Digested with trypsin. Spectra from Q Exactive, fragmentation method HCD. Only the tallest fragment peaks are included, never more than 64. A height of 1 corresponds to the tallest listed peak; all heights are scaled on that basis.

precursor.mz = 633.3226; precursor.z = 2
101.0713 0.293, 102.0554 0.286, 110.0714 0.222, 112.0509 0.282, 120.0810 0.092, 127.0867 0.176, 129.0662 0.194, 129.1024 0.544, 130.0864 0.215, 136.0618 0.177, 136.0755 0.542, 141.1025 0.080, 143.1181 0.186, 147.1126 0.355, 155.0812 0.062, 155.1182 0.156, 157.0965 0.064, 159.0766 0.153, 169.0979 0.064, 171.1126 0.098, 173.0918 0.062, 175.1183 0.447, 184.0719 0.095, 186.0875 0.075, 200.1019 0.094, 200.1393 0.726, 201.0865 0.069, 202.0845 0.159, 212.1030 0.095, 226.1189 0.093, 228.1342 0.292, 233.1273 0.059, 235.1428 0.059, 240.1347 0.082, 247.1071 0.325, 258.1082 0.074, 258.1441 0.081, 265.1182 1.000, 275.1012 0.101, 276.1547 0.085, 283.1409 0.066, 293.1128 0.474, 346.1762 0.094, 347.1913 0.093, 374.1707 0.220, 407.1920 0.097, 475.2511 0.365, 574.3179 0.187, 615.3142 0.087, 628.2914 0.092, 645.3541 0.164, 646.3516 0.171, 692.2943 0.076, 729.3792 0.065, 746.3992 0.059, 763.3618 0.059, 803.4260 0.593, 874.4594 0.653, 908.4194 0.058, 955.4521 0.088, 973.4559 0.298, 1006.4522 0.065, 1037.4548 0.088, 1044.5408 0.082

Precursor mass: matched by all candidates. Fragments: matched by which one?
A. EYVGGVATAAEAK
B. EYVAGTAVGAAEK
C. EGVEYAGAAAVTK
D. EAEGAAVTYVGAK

Option: B; peptide: EYVAGTAVGAAEK. Matched b and y ions by option: 4 for A, 10 for B, 1 for C and 3 for D.

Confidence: very strong, 99%
Assigned peaks: 101.0713 is internal-AG-28; 102.0554 is a1; 129.0662 is internal-AG; 129.1024 is y1-18; 130.0864 is y1-17; 136.0755 is Y immonium; 143.1181 is internal-VA-28; 147.1126 is y1; 155.0812 is internal-TA-18; 157.0965 is internal-VG; 159.0766 is internal-GT; 171.1126 is internal-VA; 173.0918 is internal-TA; 200.1019 is internal-GAA; 201.0865 is internal-AE; 228.1342 is internal-VAG; 258.1441 is y2-18; 265.1182 is a2; 275.1012 is b2-18; 276.1547 is y2; 293.1128 is b2; 347.1913 is y3; 374.1707 is b3-18; 475.2511 is y5; 574.3179 is y6; 645.3541 is y7; 729.3792 is y8-17; 746.3992 is y8; 803.4260 is y9; 874.4594 is y10